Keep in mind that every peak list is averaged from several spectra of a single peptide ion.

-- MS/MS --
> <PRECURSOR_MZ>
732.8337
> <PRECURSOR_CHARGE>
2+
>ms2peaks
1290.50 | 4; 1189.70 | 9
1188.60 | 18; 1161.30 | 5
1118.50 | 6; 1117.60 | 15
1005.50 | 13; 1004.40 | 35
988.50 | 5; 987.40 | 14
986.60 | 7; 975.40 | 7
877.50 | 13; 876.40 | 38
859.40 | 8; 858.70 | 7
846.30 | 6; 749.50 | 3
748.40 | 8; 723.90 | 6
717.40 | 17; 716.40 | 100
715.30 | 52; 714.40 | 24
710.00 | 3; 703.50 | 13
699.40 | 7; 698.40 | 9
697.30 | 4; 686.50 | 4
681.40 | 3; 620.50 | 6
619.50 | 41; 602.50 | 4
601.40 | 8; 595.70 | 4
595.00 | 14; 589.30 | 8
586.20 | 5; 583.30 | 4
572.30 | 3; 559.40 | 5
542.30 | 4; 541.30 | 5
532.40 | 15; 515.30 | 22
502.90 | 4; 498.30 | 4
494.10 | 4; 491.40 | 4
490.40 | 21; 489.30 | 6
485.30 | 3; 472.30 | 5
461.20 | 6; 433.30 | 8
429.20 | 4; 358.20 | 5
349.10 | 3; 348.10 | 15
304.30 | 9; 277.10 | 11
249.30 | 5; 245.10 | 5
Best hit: FEALQQEEGEER
Probability: 0.99
Modifications: none; Theoretical neutral mass: 1463.6529 Da; Intensity explained: 52%; Source protein: Riboflavin-binding protein (P02752); Species: Gallus gallus; Order not fixed by the main ion series: F1-E2, G9-E10
Fragment annotation: 249.30: a2; 277.10: b2; 304.30: y2; 348.10: b3; 461.20: b4; 472.30: y4-H2O; 490.40: y4; 491.40: y4 13C; 502.90: y8++; 559.40: y9++; 572.30: b5-NH3; 589.30: b5; 595.00: y10++; 601.40: y5-H2O; 602.50: y5-H2O 13C; 619.50: y5; 620.50: y5 13C; 723.90: p-H2O++; 748.40: y6; 749.50: y6 13C; 846.30: b7; 859.40: y7-NH3; 876.40: y7; 877.50: y7 13C; 975.40: b8; 986.60: y8-H2O; 987.40: y8-NH3; 988.50: y8-NH3 13C; 1004.40: y8; 1005.50: y8 13C; 1117.60: y9; 1118.50: y9 13C; 1188.60: y10; 1189.70: y10 13C; 1290.50: b11

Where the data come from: Sample species: Gallus gallus. Fragmented by CID. Fragment masses are of low resolution, good to about 0.5 m/z.